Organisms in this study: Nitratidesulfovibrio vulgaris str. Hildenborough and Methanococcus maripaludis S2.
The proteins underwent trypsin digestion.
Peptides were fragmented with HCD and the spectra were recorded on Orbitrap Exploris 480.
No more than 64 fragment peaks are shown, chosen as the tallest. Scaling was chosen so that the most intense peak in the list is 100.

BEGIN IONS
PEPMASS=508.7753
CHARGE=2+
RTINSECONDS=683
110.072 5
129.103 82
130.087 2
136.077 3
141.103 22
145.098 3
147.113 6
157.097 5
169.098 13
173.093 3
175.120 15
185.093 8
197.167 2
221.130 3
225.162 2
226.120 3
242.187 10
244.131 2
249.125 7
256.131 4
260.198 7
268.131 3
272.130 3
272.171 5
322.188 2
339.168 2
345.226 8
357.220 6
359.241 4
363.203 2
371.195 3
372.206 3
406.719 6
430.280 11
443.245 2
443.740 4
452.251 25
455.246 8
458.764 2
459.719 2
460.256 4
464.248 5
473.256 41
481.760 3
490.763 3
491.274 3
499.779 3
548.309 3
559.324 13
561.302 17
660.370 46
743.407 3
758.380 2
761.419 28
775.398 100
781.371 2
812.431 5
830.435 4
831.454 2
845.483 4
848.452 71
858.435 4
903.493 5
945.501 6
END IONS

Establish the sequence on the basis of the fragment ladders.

Neutral precursor mass: 1015.536 Da, from m/z 508.7753 at charge 2+.

y ladder, read from the C-terminal end, beginning with water plus a proton (19.018):
y1 175.120: +156.102 = R
y3 359.241: +184.121 = a gap that fits A + L/I (order open)
y4 430.280: +71.039 = A
y5 559.324: +129.044 = E
y6 660.370: +101.046 = T
y7 761.419: +101.049 = T
y8 848.452: +87.033 = S
y9 945.501: +97.049 = P
From the last y ion to the intact peptide (MH+): 71.04 = A

Here is the b series, read from the N-terminus and starting from a proton (1.007):
b2 169.098: +168.091 = a gap that fits A + P (order open)
b3 256.131: +87.033 = S

From these steps alone: APSTTEA{184.121}R.

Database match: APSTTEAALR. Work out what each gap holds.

184.121 = AL (calculated 184.121)
Calculated mass 1015.530 Da; observed 1015.536 Da.

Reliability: 0.99
Fragment matches: a2 at 141.103; internal-PS-CO at 157.097; b2 at 169.098; y1 at 175.120; internal-PS at 185.093; b3 at 256.131; b4-H2O at 339.168; y3 at 359.241; y7-H2O++ at 372.206; y4 at 430.280; y9-H2O++ at 464.248; y9++ at 473.256; y5 at 559.324; y6 at 660.370; y7-H2O at 743.407; y7 at 761.419; y8-H2O at 830.435; y8 at 848.452; y9 at 945.501
Probably mixed in: LKDVTDAVR, 2+, precursor 508.79. Ions: b2 at 242.187; y3 at 345.226; y4 at 460.256; y5 at 561.302; y7 at 775.398; y8 at 903.493